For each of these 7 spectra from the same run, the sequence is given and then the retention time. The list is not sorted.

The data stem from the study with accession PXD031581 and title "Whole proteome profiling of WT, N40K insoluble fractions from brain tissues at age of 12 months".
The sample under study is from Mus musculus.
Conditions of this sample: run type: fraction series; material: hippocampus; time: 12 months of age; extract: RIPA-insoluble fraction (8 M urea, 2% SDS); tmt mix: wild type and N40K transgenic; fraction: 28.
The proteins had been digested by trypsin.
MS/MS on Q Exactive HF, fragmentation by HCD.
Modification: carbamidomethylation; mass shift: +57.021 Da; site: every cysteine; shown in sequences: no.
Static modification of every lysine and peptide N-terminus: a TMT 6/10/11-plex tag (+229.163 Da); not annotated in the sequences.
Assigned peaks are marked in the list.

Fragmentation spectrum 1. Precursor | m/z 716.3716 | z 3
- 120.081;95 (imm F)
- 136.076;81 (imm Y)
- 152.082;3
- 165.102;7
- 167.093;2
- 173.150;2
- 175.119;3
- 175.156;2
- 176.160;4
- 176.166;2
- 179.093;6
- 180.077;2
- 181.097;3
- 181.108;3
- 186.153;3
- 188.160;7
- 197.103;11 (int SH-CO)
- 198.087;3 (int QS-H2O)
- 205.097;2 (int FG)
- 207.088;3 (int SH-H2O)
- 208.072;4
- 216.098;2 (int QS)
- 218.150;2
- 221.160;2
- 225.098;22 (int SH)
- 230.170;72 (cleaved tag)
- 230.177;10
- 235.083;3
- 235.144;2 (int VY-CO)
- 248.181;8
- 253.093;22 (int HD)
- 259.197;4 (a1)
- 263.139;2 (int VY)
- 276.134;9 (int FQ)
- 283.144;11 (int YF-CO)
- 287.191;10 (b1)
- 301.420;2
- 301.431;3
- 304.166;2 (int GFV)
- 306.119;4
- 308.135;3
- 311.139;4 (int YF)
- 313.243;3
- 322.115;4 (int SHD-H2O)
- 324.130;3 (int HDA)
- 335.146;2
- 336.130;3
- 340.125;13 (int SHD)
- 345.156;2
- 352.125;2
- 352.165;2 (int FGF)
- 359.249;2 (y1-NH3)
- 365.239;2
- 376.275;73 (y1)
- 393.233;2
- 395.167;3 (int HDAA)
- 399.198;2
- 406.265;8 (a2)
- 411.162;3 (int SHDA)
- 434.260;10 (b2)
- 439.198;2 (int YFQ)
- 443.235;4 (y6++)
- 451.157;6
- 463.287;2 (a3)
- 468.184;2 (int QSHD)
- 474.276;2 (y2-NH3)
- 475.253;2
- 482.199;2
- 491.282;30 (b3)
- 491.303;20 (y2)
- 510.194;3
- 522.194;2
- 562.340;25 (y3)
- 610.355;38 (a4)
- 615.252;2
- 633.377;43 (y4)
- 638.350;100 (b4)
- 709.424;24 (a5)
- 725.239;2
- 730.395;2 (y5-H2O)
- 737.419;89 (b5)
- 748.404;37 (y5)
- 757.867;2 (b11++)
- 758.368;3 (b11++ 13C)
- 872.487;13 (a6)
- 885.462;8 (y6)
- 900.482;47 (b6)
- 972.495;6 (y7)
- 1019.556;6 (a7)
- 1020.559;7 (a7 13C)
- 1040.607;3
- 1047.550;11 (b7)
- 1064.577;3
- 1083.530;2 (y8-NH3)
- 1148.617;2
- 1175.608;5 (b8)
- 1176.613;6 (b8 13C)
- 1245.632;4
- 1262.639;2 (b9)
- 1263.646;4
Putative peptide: GFGFVYFQSHDAADK
Confidence in the match: 99%
Retention time: 82.0 min

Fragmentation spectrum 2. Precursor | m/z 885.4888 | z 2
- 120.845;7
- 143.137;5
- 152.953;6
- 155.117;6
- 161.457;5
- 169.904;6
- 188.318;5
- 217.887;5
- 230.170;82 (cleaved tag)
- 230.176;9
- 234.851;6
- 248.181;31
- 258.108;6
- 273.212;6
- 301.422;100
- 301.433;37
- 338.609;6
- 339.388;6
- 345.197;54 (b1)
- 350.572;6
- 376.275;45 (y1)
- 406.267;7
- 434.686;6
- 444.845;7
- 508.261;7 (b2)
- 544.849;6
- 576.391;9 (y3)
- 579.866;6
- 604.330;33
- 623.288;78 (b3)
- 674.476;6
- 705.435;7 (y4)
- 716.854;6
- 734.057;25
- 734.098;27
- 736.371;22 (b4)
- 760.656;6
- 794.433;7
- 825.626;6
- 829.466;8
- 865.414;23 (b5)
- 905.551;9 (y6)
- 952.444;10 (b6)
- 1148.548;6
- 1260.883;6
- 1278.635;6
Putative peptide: DYDIESLETVK
Confidence in the match: 90%
Retention time: 78.7 min

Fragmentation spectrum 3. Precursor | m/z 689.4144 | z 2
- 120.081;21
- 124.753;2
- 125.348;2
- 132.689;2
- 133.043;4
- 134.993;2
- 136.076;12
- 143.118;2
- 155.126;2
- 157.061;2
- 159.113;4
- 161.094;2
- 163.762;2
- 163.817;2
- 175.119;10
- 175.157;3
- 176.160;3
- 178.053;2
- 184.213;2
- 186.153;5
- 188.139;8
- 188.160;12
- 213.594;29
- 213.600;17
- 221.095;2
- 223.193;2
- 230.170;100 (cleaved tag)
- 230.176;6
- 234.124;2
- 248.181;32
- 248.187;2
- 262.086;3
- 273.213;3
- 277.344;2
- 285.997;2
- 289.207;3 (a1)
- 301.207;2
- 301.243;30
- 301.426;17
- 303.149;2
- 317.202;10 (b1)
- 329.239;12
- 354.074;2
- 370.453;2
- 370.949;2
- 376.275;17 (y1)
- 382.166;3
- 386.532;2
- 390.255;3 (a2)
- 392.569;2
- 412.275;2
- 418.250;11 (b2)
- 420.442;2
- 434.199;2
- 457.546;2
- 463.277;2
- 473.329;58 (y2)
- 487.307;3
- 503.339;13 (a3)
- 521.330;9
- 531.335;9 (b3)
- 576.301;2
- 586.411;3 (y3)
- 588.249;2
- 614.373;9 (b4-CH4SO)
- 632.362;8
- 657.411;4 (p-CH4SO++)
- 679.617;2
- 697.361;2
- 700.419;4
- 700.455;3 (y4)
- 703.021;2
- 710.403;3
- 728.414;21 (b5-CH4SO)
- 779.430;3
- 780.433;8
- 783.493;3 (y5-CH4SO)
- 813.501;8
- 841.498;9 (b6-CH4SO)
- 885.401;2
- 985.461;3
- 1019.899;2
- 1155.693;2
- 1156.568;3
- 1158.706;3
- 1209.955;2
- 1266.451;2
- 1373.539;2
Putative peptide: STLM[Oxidation]NLPK
Confidence in the match: 99%
Retention time: 45.3 min

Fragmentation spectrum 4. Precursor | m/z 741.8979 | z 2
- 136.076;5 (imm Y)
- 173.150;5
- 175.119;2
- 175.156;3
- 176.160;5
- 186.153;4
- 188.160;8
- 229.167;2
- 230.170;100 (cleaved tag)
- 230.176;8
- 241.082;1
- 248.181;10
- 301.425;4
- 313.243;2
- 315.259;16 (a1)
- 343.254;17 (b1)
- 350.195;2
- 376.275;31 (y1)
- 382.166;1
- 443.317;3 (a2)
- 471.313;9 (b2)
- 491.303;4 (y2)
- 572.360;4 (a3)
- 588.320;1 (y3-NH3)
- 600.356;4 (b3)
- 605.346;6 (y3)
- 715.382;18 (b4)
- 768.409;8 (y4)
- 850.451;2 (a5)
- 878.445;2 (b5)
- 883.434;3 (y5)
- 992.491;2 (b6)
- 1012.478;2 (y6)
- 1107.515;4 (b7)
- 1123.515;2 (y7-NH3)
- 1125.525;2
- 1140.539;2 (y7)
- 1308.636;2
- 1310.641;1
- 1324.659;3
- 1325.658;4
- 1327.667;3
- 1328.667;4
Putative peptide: IQEDYNDK
Confidence in the match: 99%
Retention time: 32.2 min

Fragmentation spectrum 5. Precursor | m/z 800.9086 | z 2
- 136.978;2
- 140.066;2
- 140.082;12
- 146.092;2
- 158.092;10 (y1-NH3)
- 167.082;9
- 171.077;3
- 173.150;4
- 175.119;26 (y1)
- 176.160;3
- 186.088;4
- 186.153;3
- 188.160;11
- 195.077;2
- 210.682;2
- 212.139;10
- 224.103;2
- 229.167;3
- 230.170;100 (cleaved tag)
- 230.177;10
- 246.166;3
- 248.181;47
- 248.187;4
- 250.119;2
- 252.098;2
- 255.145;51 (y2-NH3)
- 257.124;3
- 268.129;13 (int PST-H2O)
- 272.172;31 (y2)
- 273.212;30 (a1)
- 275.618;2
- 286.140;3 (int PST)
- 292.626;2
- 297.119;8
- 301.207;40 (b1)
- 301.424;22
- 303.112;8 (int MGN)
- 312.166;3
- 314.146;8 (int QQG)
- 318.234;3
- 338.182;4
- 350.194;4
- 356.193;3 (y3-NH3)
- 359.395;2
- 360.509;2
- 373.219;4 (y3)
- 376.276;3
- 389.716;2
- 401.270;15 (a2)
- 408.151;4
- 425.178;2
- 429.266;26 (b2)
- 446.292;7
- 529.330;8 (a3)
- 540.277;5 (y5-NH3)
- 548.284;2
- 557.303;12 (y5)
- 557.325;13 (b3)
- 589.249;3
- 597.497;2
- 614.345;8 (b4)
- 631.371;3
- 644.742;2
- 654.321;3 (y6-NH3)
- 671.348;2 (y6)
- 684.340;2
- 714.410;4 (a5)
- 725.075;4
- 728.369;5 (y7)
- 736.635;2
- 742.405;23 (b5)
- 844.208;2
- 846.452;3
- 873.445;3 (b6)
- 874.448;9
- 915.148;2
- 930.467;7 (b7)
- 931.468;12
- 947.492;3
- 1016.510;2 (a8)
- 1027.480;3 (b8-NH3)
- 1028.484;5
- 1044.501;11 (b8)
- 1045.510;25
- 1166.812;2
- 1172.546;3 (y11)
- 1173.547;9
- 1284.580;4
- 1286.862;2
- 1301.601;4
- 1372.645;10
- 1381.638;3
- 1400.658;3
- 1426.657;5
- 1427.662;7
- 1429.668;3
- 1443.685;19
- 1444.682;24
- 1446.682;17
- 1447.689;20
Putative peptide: AQQGQMGNPSTPR
Confidence in the match: 99%
Retention time: 19.7 min

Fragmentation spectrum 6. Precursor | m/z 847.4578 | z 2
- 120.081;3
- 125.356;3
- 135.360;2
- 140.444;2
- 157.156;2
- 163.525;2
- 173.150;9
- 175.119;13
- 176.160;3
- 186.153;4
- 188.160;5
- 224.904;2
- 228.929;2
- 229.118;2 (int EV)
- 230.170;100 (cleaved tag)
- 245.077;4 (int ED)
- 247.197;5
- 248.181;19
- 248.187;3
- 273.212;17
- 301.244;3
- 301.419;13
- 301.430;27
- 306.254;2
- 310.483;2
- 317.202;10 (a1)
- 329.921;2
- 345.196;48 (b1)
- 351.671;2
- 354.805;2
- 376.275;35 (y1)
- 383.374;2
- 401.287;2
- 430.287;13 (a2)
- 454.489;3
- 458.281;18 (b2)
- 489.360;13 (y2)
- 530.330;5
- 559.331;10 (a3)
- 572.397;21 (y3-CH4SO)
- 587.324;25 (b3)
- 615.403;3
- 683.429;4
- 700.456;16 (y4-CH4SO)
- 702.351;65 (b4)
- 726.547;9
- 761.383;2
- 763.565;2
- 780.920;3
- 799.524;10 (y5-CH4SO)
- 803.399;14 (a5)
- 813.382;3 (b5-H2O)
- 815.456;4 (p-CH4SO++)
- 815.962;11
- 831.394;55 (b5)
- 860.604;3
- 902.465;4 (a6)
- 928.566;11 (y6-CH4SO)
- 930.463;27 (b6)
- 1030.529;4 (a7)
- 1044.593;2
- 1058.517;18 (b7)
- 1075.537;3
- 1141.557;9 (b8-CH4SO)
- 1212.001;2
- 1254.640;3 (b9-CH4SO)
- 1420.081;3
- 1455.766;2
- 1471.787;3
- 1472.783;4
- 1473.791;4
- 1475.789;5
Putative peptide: DLEDEVQM[Oxidation]LK
Confidence in the match: 99%
Retention time: 76.1 min

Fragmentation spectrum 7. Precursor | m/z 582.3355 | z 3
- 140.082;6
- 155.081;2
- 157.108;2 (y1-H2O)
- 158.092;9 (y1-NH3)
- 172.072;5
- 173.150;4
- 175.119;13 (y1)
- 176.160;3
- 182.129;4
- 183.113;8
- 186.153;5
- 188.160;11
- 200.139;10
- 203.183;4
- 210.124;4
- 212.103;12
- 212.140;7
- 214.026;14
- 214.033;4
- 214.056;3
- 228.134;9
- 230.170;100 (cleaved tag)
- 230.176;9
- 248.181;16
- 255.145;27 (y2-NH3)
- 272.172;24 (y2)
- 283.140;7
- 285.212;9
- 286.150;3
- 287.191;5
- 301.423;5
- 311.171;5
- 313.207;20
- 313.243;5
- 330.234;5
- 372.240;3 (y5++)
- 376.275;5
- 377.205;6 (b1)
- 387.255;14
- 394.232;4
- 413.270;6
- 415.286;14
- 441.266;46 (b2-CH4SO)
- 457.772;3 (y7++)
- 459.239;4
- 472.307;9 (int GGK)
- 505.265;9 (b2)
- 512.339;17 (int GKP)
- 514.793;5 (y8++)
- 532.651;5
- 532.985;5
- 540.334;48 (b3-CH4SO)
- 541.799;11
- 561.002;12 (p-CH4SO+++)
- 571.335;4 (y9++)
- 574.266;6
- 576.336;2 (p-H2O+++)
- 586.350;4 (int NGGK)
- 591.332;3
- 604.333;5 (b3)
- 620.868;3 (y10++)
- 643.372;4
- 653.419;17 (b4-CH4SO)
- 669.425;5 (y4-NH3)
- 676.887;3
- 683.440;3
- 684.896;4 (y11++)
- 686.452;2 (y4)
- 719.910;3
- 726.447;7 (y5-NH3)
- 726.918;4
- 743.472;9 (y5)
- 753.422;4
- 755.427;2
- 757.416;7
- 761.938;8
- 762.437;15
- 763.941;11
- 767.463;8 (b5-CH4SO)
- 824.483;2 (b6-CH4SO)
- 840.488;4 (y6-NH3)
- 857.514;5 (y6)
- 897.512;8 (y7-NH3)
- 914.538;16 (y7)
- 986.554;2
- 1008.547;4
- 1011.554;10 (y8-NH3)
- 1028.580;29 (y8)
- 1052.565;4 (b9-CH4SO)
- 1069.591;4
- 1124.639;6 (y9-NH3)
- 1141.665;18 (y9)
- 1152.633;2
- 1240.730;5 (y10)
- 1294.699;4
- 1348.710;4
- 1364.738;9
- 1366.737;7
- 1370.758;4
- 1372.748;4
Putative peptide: M[Oxidation]QVLNGNGGKPR
Confidence in the match: 99%
Retention time: 24.9 min